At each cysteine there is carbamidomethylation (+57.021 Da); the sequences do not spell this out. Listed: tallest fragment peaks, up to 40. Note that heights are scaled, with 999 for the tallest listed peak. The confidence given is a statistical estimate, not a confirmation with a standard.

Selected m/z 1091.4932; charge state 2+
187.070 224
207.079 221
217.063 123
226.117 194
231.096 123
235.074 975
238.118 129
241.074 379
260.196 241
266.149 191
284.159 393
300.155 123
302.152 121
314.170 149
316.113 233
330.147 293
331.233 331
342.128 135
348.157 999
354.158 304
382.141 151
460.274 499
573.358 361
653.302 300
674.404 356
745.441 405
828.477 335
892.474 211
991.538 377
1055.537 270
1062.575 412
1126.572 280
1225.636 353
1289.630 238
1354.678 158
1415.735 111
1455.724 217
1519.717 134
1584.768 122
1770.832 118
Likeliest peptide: M(ox)SIGEETEYAYM(ox)ATIEALK 0.99
Bond coverage: 13 of 18
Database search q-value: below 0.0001
Protein: 3-oxoacyl-[acyl-carrier-protein] synthase 1 (Fjoh_1106, A5FKY0)
Protein positions: 68-86
Taxon: Flavobacterium johnsoniae
Observed mass: 2180.972 Da
Identified fragments:
  187.07 int. GE
  207.08 a2
  217.06 b2-H2O
  231.10 int. ET
  235.07 b2
  260.20 y2
  284.16 b3-CH4SO
  300.16 int. IGE
  314.17 int. IEA
  316.11 int. GEE
  330.15 b3-H2O
  331.23 y3
  348.16 b3
  382.14 int. AYM(ox)
  460.27 y4
  573.36 y5
  674.40 y6
  745.44 y7
  828.48 y8-CH4SO
  892.47 y8
  991.54 y9-CH4SO
  1055.54 y9
  1062.58 y10-CH4SO
  1126.57 y10
  1225.64 y11-CH4SO
  1289.63 y11
  1354.68 y12-CH4SO
  1455.72 y13-CH4SO
  1519.72 y13
  1584.77 y14-CH4SO
  1770.83 y16-CH4SO

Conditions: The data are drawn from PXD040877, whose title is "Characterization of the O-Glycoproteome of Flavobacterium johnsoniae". Organism: Flavobacterium johnsoniae UW101. Sample conditions: strain: UW101; material: soluble fraction; extract: SDS-PAGE gel bands, trypsin digest. Protein digestion was performed with trypsin. Data were collected on Orbitrap Fusion Lumos.